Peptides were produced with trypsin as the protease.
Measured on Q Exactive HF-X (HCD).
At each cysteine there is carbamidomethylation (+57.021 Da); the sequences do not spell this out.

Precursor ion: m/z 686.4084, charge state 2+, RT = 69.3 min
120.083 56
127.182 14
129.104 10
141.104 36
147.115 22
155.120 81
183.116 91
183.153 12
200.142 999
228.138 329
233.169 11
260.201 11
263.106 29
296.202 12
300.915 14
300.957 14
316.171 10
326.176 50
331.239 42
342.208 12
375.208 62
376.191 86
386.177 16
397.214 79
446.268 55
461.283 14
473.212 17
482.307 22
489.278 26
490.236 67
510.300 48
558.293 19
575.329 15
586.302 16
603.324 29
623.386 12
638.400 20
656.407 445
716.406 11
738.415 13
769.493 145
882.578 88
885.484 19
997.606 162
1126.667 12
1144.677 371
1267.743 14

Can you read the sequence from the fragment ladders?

Neutral precursor mass: 1370.802 Da, from m/z 686.4084 at charge 2+.

y series | from C-terminus | start H2O + H+ (19.018):
y1 147.115: +128.097 = K
y2 260.201: +113.086 = L/I
y3 331.239: +71.038 = A
y4 446.268: +115.029 = D
y6 656.407: +210.139 = a gap consistent with L/I + P
y7 769.493: +113.086 = L/I
y8 882.578: +113.085 = L/I
y9 997.606: +115.028 = D
y10 1144.677: +147.071 = F
Spacing between the final y ion and MH+: 227.13 = a gap consistent with A + R, or L/I + N, or Q + V

b series from the N-terminal end, starting value H+ (1.007):
b2 228.138: +227.131 = a gap consistent with A + R, or L/I + N, or Q + V
b3 375.208: +147.070 = F
b4 490.236: +115.028 = D
b5 603.324: +113.088 = L/I
b6 716.406: +113.082 = L/I

These singly charged ions give only part of the sequence: [227.131]FDLL[210.139]DALK. Each L may be isoleucine.

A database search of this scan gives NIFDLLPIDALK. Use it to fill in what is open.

The gap of 227.131 is NI, calculated 227.127.
The gap of 210.139 is PI, calculated 210.137.
Whole peptide: calculated 1370.781 Da, measured 1370.802.

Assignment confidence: 99%
Ions assigned:
147.115,y1
260.201,y2
331.239,y3
446.268,y4
656.407,y6
769.493,y7
882.578,y8
997.606,y9
1144.677,y10
228.138,b2
375.208,b3
490.236,b4
603.324,b5
716.406,b6
129.104,y1-H2O
638.400,y6-H2O
1126.667,y10-H2O
473.212,b4-NH3
200.142,a2
575.329,a5
263.106,int FD
326.176,int PID
342.208,int DLL
376.191,int IFD
397.214,int PIDA
489.278,int IFDL
510.300,int PIDAL
120.083,imm(F)